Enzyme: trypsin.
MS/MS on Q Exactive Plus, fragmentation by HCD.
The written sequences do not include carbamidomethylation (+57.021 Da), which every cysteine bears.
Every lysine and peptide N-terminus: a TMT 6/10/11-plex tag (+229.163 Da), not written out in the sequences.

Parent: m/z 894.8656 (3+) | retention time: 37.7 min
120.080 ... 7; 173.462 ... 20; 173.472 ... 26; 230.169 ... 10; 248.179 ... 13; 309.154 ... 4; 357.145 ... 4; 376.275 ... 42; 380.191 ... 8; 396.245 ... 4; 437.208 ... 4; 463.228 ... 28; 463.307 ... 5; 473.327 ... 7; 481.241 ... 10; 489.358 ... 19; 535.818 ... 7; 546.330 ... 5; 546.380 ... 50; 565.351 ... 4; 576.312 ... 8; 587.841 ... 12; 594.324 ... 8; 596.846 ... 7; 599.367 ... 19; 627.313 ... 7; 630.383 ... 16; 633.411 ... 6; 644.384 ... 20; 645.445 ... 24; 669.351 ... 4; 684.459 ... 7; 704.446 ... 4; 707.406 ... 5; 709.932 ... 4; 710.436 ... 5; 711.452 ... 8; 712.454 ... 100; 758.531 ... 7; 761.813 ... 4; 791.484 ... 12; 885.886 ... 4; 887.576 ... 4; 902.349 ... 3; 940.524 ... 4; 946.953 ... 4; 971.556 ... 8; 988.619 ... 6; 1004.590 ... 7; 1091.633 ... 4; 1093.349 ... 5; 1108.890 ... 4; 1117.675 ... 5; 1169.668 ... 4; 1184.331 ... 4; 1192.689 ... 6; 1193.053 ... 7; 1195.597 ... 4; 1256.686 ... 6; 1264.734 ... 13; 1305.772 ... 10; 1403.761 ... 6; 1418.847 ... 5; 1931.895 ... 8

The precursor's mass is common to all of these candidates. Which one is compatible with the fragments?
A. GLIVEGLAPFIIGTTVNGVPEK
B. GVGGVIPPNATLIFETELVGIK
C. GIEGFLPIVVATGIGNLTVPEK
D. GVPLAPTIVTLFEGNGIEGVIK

B

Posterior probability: 0.99
Peaks accounted for: 120.080 imm F, 230.169 intact tag, 309.154 internal PPN, 376.275 y1, 380.191 internal PPNA, 481.241 internal PPNAT, 489.358 y2, 546.380 y3, 594.324 internal PPNATL, 599.367 b5, 645.445 y4, 684.459 a6, 712.454 b6, 758.531 y5, 791.484 b7-18, 887.576 y6, 988.619 y7, 1091.633 b10, 1117.675 y8, 1192.689 b11, 1264.734 y9, 1305.772 b12, 1418.847 b13